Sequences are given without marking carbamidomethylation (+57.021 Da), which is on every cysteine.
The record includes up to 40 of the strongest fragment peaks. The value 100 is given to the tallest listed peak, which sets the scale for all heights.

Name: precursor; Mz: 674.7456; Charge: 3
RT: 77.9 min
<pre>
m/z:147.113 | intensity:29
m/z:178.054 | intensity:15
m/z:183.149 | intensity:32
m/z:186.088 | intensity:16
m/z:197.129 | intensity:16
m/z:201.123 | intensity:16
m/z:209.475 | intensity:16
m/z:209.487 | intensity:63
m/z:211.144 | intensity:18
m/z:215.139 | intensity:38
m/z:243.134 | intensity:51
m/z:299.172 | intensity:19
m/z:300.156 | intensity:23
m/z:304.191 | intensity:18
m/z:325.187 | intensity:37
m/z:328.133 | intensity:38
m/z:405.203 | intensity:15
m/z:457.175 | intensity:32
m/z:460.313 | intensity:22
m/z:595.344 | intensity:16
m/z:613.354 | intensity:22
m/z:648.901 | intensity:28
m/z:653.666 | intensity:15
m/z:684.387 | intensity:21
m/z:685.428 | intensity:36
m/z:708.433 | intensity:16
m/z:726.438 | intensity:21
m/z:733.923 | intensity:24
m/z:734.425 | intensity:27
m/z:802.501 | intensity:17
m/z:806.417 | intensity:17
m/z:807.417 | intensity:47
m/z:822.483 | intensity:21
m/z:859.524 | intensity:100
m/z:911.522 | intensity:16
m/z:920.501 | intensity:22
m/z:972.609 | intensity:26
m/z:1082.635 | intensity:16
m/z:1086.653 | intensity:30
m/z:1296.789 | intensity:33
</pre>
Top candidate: LEGISLLPLNLGQTLSLLK [0.99]
Modifications: none; Mass error: +0.7 ppm; Bonds covered: 10 of 18; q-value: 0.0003; From protein: Slr0740 protein (slr0740, P72684); Protein positions: 100-118; Measured neutral mass: 2021.215 Da
Annotation:
147.113: y1+
183.149: internal LP-CO
186.088: internal GQ
201.123: internal IS
211.144: internal LP
215.139: a2+
243.134: b2+
299.172: internal LGQ
300.156: b3+
325.187: internal PLN
460.313: y4+
595.344: b6-H2O+
613.354: b6+
648.901: y12++
708.433: b7-H2O+
726.438: b7+
802.501: y7+
859.524: y8+
972.609: y9+
1086.653: y10+
1296.789: y12+

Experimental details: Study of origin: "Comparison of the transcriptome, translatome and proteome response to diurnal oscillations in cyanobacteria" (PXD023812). Sampled organism(s): Synechocystis sp. PCC 6803 substr. GT-I. Proteins were proteolysed with trypsin. Fragment spectra were generated by HCD and measured on Q Exactive HF.